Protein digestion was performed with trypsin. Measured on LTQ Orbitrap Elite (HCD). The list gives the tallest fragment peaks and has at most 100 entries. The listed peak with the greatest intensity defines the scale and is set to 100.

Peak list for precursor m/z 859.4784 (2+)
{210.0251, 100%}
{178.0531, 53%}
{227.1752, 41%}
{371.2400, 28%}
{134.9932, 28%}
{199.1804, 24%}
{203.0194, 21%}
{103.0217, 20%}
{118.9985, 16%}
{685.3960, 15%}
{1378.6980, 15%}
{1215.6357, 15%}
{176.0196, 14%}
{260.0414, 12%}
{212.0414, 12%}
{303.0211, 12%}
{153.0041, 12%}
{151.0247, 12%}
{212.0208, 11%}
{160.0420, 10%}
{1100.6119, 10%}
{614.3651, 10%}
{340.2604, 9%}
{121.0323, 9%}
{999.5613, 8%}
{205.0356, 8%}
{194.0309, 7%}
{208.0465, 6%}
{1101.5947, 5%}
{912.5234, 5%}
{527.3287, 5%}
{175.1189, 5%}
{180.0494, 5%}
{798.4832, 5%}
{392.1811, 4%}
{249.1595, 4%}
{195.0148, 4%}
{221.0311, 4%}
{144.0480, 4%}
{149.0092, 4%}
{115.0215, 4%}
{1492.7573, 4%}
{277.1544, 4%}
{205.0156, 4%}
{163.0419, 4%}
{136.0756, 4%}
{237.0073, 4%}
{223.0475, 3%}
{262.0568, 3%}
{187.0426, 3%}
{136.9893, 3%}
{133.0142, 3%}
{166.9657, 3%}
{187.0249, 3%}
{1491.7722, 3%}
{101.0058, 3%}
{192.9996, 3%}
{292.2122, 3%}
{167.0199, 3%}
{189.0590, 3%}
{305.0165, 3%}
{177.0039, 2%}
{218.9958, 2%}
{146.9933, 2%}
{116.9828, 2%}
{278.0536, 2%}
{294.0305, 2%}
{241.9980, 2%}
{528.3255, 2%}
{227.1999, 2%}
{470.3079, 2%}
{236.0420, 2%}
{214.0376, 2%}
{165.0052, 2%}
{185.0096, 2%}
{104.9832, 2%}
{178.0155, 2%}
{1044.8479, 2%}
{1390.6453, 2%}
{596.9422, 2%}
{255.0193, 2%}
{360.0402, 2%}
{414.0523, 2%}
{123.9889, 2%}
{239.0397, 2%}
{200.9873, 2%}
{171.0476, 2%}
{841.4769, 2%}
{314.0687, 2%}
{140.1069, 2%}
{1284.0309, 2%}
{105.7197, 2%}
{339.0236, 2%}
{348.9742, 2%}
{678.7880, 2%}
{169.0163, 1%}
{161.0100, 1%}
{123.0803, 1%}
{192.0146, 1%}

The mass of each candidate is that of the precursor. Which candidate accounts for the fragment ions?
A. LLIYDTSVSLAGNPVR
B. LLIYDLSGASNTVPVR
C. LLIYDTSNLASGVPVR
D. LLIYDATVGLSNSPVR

Choice C (LLIYDTSNLASGVPVR).

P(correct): 0.99
Peak assignments:
- immonium Y, 136.08
- y1, 175.12
- a2, 199.18
- b2, 227.18
- b3, 340.26
- y3, 371.24
- int. IYD, 392.18
- y4, 470.31
- y5, 527.33
- y6, 614.37
- y7, 685.40
- y8, 798.48
- y9, 912.52
- y10, 999.56
- y11, 1100.61
- y12, 1215.64
- y13, 1378.70
- y14, 1491.77